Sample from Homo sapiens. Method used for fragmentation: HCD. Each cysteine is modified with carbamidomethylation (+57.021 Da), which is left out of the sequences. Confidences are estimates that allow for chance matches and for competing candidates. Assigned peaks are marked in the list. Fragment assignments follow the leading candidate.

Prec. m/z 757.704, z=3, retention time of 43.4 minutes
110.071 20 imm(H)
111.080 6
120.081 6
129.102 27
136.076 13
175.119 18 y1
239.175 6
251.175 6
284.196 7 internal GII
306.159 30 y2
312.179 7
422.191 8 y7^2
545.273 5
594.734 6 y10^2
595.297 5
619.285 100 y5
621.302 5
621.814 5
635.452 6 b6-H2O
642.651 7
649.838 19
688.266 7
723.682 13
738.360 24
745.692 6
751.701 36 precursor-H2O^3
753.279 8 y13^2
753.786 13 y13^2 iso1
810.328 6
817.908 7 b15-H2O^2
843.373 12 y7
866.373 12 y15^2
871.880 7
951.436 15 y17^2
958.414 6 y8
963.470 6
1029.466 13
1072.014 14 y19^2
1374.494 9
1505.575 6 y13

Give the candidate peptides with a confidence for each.
KLKGIIIMGEDDDSHPSEMR
ID confidence: high, 99%
Other possibilities: none